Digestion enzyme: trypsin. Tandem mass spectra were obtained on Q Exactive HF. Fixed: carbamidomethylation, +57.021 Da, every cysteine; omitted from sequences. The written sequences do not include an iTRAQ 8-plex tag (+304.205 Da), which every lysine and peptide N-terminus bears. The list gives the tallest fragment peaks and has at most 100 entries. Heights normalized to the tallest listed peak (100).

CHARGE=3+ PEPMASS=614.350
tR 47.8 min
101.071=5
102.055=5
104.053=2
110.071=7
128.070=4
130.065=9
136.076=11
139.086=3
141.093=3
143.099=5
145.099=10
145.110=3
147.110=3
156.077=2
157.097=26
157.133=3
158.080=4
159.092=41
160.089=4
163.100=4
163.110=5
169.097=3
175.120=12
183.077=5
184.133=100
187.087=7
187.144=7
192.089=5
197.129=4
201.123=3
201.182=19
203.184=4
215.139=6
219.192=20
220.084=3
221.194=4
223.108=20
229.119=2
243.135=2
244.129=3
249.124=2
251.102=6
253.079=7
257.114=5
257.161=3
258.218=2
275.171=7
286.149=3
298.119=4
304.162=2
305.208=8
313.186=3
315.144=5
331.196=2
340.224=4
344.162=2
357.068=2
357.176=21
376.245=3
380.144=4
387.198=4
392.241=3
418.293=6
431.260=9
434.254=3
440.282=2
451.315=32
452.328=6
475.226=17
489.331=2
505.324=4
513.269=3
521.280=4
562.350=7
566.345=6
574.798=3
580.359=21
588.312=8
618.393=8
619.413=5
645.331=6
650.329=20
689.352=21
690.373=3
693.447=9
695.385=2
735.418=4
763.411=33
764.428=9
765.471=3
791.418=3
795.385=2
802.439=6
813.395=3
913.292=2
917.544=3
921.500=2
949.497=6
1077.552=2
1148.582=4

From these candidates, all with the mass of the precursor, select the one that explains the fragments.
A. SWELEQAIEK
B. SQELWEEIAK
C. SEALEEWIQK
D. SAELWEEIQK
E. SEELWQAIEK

E; SEELWQAIEK.

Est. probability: 0.99
Explained peaks: y1 at 451.315, y2 at 580.359, y3 at 693.447, b1 at 392.241, b2 at 521.280, b3 at 650.329, b4 at 763.411, b5 at 949.497, b6 at 1077.552, b7 at 1148.582, y2-H2O at 562.350, a4 at 735.418, a5 at 921.500, int QAI at 313.186, Imm-Q at 101.071, Imm-E at 102.055, Imm-W at 159.092